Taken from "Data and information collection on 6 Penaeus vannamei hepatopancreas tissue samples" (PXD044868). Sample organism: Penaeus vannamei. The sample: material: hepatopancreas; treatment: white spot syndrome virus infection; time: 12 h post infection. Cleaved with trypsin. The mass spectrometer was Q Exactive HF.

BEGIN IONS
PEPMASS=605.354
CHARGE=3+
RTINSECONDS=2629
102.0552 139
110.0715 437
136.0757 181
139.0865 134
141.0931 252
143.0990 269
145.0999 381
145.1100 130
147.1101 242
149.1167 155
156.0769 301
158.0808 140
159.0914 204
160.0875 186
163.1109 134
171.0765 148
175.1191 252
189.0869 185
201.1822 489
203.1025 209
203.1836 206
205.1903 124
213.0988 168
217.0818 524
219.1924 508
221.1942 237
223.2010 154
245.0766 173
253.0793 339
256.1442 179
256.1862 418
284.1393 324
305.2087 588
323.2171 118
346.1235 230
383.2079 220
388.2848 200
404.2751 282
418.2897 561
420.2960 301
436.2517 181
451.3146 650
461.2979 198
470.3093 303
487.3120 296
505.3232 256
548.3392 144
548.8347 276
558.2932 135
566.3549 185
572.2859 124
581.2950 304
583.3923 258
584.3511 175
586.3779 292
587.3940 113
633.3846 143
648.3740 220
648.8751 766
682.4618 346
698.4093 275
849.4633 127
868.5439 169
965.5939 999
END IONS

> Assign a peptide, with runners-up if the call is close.
TDEAK[iTRAQ8plex]PWVLPVVR
Estimated probability: 99%

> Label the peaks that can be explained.
  175.1191 y1
  470.3093 y4
  583.3923 y5
  682.4618 y6
  868.5439 y7
  965.5939 y8
  217.0818 b2
  346.1235 b3
  849.4633 b5
  558.2932 b7-NH3++
  189.0869 a2
  383.2079 PWV internal
  633.3846 EAK[iTRAQ8plex] internal
  102.0552 Imm-E
  159.0914 Imm-W

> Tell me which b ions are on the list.
b2, b3 and b5.

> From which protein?
Aspartate aminotransferase (C7M84_023507, A0A423U3M3), residues 42 to 54.

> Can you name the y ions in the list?
y1, y4, y5, y6, y7 and y8.